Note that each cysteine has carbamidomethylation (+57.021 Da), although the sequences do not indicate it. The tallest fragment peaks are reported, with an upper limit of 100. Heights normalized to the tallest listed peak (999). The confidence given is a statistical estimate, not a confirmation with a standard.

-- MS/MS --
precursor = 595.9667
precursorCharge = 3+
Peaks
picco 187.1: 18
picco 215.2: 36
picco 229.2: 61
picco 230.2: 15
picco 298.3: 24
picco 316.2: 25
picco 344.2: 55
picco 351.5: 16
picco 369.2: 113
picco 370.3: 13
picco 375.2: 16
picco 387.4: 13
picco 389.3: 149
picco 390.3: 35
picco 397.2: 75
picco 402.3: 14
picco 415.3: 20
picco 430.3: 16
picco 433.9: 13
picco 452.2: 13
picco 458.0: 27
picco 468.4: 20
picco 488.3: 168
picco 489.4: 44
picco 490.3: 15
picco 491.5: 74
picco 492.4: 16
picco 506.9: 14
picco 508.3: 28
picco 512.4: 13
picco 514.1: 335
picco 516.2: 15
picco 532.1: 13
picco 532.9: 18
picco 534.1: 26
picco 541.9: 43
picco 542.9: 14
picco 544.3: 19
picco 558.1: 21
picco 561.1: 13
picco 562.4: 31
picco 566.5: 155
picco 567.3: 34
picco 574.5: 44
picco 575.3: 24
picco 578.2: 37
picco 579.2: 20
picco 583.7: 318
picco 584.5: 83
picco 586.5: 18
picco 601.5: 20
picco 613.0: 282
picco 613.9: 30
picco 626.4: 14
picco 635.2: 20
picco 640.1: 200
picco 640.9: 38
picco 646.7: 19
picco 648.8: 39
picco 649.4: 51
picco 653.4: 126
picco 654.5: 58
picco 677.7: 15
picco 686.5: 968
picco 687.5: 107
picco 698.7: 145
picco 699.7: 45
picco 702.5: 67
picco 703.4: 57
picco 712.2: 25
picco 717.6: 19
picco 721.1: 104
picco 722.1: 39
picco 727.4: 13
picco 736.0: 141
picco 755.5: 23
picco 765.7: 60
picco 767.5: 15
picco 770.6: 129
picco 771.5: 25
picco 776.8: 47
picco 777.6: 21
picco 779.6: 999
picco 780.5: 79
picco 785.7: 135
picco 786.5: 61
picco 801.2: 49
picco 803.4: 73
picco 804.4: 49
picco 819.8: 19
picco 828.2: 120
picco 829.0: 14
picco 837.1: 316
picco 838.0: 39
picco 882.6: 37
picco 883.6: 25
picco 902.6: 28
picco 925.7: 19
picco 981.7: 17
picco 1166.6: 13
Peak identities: y14(2+) = 779.6; y12(2+) = 686.5; y14-H2O(3+) = 514.1; y15(2+) = 837.1; y11(2+) = 613.0; y13(2+) = 736.0; y14-H2O(2+) = 770.6; y15-H2O(2+) = 828.2; b4-H2O = 397.2; b2 = 229.2; b5 = 562.4; b3 = 316.2; y8(2+) = 468.4
Proposed sequence: IDSVFGTMADFDALRK
Confidence: 99%
Error: +0.9 ppm; Intensity explained: 47%; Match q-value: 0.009; Source protein: Neutral and basic amino acid transport protein rBAT (CGI_10016534, K1Q253); Residues: 177-192; Precursor neutral mass: 1784.878 Da

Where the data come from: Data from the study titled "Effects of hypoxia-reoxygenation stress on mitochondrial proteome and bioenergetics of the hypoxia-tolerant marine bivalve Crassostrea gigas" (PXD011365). Organism(s): Magallana gigas. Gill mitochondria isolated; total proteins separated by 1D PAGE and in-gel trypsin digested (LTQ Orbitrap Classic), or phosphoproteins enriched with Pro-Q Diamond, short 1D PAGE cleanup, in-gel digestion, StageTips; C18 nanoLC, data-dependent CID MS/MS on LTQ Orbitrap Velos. Recorded for this sample: material: gill mitochondria; extract: phosphoprotein-enriched mitochondrial proteins. Peptides were produced with trypsin as the protease. MS2 resolution: low (0.5 m/z tolerance).